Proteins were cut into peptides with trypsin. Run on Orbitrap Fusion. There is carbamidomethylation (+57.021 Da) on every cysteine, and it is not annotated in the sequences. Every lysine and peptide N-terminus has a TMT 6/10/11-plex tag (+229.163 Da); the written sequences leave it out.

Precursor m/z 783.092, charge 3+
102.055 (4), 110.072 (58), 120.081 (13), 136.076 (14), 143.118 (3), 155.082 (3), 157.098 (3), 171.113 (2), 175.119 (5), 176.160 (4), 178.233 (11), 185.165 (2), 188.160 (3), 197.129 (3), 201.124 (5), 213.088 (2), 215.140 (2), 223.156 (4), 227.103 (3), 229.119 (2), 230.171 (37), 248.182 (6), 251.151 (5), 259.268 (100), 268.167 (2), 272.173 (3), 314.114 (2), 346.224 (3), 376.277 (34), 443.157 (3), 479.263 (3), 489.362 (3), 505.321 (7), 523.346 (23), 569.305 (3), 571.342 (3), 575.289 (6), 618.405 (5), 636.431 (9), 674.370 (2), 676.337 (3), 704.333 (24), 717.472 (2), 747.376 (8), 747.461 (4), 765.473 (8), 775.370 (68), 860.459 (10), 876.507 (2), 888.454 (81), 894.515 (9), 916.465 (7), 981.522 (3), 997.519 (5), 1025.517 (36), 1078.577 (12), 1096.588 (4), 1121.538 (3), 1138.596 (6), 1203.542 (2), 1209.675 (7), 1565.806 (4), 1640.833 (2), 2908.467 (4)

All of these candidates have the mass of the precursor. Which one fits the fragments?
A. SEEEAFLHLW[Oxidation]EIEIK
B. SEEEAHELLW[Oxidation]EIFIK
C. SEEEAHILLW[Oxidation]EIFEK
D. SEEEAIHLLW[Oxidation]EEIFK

Option D. b and y ions matched to peaks: 6 for A, 6 for B, 11 for C and 13 for D.

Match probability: 90%
Ions assigned: 376.277 is y(1), 523.346 is y(2), 636.431 is y(3), 765.473 is y(4), 894.515 is y(5), 1096.588 is y(6), 1209.675 is y(7), 575.289 is b(3), 704.333 is b(4), 775.370 is b(5), 888.454 is b(6), 1025.517 is b(7), 1138.596 is b(8), 747.461 is y(4)-H2O, 876.507 is y(5)-H2O, 1078.577 is y(6)-H2O, 676.337 is a(4), 747.376 is a(5), 860.459 is a(6), 997.519 is a(7), 223.156 is internal IH-CO, 251.151 is internal IH, 102.055 is imm(E), 110.072 is imm(H), 120.081 is imm(F), 230.171 is tag ion